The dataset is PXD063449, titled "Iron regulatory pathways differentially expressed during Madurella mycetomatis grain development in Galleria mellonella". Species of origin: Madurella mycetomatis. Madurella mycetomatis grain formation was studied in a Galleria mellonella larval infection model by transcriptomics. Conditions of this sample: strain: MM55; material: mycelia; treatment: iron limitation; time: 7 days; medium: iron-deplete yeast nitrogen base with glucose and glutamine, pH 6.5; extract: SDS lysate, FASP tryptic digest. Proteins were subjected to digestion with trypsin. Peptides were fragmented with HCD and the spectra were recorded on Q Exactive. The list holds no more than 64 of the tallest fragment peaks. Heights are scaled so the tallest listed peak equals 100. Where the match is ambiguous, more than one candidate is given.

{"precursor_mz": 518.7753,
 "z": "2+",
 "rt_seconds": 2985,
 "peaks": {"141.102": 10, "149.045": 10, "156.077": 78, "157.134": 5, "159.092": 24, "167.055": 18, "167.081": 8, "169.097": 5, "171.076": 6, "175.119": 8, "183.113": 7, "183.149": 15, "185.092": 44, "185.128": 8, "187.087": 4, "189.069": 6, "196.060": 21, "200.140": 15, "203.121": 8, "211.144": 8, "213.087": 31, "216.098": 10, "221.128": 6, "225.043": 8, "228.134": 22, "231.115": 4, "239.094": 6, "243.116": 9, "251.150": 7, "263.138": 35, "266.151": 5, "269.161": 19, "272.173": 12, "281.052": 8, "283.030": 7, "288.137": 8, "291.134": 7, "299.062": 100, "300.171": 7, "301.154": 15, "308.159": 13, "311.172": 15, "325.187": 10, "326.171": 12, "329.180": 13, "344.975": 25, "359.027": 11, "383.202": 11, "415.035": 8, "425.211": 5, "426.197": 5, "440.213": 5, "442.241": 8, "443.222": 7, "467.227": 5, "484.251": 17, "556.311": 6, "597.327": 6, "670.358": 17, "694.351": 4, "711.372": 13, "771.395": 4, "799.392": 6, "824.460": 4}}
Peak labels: 156.08 = y1; 185.09 = a2; 213.09 = b2; 251.15 = y2-H2O; 269.16 = y2; 308.16 = b3-H2O; 311.17 = internal-NLT-H2O; 325.19 = internal-PLN; 326.17 = b3; 329.18 = internal-NLT; 383.20 = y3; 440.21 = b4; 443.22 = internal-NLTN; 467.23 = y4-NH3; 484.25 = y4; 694.35 = y6-NH3; 711.37 = y6; 824.46 = y7
Peptide call: DPLNLTNLH
Estimated probability: 99%
Lower-ranked matches: nothing close
Modified residues: none | Chemical formula: C45H73N13O15 | Backbone bonds with an ion: 7 of 8 | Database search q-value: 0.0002 | Protein match: Ribosomal eL28/Mak16 domain-containing protein (MMYC01_208763, A0A175VNZ2) | Protein positions: 32-40 | Species: Madurella mycetomatis | Measured neutral mass: 1035.536 Da | Order taken from the database: D1-P2